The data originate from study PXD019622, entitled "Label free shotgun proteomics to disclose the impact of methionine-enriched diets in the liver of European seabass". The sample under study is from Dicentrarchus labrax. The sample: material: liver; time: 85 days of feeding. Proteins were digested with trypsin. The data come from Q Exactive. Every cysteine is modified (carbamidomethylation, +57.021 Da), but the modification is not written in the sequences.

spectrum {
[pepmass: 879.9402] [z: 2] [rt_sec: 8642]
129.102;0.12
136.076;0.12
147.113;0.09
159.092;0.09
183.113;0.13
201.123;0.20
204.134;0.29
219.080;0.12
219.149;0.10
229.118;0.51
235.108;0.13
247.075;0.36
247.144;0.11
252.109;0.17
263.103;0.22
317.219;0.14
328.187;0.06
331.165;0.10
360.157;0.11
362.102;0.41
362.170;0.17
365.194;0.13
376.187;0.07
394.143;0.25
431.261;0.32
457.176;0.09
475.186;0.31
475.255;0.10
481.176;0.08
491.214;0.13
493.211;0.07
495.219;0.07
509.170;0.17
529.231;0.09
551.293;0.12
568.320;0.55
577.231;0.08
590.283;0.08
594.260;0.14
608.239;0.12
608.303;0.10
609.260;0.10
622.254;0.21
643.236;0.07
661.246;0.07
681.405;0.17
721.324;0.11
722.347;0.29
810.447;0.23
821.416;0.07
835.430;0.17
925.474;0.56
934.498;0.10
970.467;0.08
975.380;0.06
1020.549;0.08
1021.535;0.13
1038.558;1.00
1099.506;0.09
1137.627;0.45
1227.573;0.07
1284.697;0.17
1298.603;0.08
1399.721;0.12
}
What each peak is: y1-H2O 129.10 | y1 147.11 | a2 201.12 | y2 204.13 | int(DM-CO) 219.08 | int(FV-CO) 219.15 | b2 229.12 | int(DF-CO) 235.11 | int(DM) 247.08 | int(FV) 247.14 | int(HN) 252.11 | int(DF) 263.10 | y3 317.22 | int(VLD) 328.19 | b3 360.16 | int(DMD) 362.10 | int(DFV) 362.17 | int(IHN) 365.19 | int(MDF) 394.14 | y4 431.26 | b4-H2O 457.18 | b4 475.19 | int(DFVL) 475.26 | int(MDFV) 493.21 | int(DEIH) 495.22 | int(DMDF) 509.17 | y5-NH3 551.29 | y5 568.32 | a5 594.26 | b5 622.25 | y6 681.41 | b6 721.32 | y7 810.45 | y8 925.47 | y9-H2O 1020.55 | y9-NH3 1021.54 | y9 1038.56 | y10 1137.63 | y11 1284.70 | y12 1399.72
Best hit: LDMDFVLDEIHNLGK
Match confidence: 0.99
Also possible: none found
Mods: none
Monoisotopic mass: 1757.8658 Da
Cleavages seen: 13 of 14
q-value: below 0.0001
Residues whose order the peaks leave open: L1-D2